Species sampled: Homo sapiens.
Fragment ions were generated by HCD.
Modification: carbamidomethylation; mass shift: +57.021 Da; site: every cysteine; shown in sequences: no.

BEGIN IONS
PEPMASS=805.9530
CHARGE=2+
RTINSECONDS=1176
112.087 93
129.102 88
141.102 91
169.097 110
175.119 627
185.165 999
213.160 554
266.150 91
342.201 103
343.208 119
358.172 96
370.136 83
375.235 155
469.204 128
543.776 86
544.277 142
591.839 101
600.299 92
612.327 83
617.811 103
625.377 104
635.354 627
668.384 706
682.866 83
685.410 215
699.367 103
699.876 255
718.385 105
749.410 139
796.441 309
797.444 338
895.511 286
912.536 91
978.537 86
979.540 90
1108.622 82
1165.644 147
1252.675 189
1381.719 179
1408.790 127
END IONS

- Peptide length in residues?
  Length: 16 residues.

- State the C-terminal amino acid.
  Arginine [R].

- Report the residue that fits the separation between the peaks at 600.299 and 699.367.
  It works out to 99.068, which fits valine (V) (residue mass 99.068).

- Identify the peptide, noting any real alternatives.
  LVESGGGVVQPGRSLR [0.99]

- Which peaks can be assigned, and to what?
  112.09 immonium R-NH3 | 175.12 y1 | 185.17 a2 | 213.16 b2 | 342.20 b3 | 375.24 y3 | 591.84 y12^2+ | 600.30 b7 | 635.35 y13^2+ | 668.38 y6-NH3 | 685.41 y6 | 699.37 b8 | 699.88 y14^2+ | 749.41 y15^2+ | 796.44 y7-NH3 | 797.44 precursor-NH3^2+ | 895.51 y8-NH3 | 912.54 y8 | 1108.62 y11-NH3 | 1165.64 y12-NH3 | 1252.68 y13-NH3 | 1381.72 y14-NH3

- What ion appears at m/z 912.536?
  The ion observed at m/z 912.536 is y8. It represents the last 8 residues (VQPGRSLR), charge 1+.

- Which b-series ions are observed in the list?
  b2, b3, b7 and b8.

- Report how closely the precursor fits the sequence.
  Theoretical m/z 805.9523; mass error +0.9 ppm.

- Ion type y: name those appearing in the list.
  y1, y3, y6, y8, y12, y13, y14 and y15.